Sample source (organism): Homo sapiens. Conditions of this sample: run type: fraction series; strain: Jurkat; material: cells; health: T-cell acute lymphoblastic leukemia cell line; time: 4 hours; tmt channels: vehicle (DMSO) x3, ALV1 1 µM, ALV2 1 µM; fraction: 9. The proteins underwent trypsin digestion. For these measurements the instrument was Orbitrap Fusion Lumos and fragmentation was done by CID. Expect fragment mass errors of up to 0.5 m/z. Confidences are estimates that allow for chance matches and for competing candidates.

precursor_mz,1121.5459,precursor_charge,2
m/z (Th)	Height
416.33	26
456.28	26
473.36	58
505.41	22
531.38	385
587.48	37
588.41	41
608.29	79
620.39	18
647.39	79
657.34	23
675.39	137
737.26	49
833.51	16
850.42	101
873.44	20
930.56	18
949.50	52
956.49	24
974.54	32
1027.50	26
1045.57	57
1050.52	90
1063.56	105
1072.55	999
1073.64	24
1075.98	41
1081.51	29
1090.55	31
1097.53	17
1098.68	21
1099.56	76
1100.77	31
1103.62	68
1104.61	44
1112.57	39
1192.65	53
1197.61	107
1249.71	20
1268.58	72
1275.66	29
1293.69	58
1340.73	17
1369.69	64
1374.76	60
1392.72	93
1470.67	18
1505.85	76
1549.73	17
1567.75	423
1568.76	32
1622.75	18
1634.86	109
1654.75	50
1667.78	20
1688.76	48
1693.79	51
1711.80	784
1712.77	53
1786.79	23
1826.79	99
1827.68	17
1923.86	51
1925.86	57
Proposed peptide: (tmt)-SVDGSPTTAFTVLEC(cam)EGSR
Estimated probability: 99%
Next best: nothing close
Modified residues: a TMT 6/10/11-plex tag on the N-terminus and carbamidomethylation on C15 | Formula: C91[13C]4H153N24[15N]O35S | Precursor error: -0.6 ppm | Explained intensity: 67% | Bonds covered: 15 of 18 | Protein match: SH3KBP1-binding protein 1 (SHKBP1, Q8TBC3) | Residues: 536-554 | Order not fixed by the main ion series: C15-E16, G17-R19
Fragment ions: b2 (416.33) | b3 (531.38) | b4 (588.41) | y5 (608.29) | a5 (647.39) | b5-H2O (657.34) | b5 (675.39) | y6 (737.26) | y7 (850.42) | b7 (873.44) | y8 (949.50) | b8-H2O (956.49) | b8 (974.54) | b9-H2O (1027.50) | b9 (1045.57) | y9 (1050.52) | p-H2O^2 (1112.57) | b10 (1192.65) | y10 (1197.61) | y11 (1268.58) | b11-H2O (1275.66) | b11 (1293.69) | y12 (1369.69) | b12-H2O (1374.76) | b12 (1392.72) | y13 (1470.67) | b13 (1505.85) | y14-H2O (1549.73) | y14 (1567.75) | y14 13C (1568.76) | b14 (1634.86) | y15 (1654.75) | y16-H2O (1693.79) | y16 (1711.80) | y16 13C (1712.77) | y17 (1826.79) | y17 13C (1827.68) | b16 (1923.86) | y18 (1925.86)